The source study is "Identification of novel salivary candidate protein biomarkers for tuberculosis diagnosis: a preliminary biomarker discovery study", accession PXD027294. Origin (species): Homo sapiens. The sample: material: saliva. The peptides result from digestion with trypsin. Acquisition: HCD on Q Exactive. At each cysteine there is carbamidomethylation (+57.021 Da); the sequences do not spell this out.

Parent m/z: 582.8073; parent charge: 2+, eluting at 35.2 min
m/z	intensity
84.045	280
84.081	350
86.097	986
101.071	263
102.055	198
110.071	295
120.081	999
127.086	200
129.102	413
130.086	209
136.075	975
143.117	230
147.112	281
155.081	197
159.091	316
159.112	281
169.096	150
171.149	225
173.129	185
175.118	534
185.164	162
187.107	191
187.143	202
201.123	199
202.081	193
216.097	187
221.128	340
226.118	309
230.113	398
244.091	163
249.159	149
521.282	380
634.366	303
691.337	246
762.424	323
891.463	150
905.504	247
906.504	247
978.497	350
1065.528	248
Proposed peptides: {"VSSEQLAQFR": "99%"}
Modifications: none | Theoretical neutral mass: 1163.5935 Da | Precursor mass error: +5.6 ppm | Backbone bonds with an ion: 7 of 9 | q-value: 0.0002 | Source protein: Carbonic anhydrase 1 (CA1, P00915) | Species: Homo sapiens
Ions assigned: 175.12 = y(1); 521.28 = y(4); 634.37 = y(5); 762.42 = y(6); 891.46 = y(7); 978.50 = y(8); 1065.53 = y(9); 187.11 = b(2); 169.10 = b(2)-H2O; 159.11 = a(2); 84.05 = imm. E-H2O; 86.10 = imm. L/I; 101.07 = imm. Q; 102.06 = imm. E; 120.08 = imm. F